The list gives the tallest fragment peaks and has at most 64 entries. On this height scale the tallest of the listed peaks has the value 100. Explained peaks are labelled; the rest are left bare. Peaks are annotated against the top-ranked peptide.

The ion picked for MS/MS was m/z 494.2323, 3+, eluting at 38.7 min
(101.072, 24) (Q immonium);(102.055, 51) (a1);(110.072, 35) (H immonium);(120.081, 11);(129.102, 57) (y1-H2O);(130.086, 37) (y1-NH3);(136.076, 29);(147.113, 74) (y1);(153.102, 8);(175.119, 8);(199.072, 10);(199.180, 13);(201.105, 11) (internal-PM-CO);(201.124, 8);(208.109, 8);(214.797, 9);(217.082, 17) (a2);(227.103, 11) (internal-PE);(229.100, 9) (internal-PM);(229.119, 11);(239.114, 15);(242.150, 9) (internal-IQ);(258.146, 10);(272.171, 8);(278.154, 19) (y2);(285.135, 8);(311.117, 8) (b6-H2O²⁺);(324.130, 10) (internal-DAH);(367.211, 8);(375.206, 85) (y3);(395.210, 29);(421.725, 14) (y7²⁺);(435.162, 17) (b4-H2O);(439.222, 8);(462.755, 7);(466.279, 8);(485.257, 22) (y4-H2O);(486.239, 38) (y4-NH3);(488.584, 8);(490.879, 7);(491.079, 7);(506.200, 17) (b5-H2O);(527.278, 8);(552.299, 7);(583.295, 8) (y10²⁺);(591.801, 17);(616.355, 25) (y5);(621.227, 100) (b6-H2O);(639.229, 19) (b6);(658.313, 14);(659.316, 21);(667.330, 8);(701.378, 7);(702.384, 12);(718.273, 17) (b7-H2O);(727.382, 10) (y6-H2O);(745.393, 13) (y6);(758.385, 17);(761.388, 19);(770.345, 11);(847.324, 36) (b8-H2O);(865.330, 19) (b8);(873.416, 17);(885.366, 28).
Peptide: EDAHADPEIQPMK
Estimated probability: 99%
Modifications: none; Formula: C62H97N17O23S; Theoretical neutral mass: 1479.6664 Da; Mass error: +5.9 ppm; Matched intensity: 66%; Backbone bonds with an ion: 7 of 12; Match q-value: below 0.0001; Taxon: Mus musculus

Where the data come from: Taxonomy: Mus musculus. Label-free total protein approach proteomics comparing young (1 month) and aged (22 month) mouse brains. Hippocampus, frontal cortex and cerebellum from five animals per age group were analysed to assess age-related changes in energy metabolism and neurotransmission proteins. Conditions of this sample: strain: C57BL/10J; extract: SDS lysate, MED FASP LysC and trypsin digest. The proteins underwent trypsin digestion. Which instrument and fragmentation? Q Exactive HF and HCD.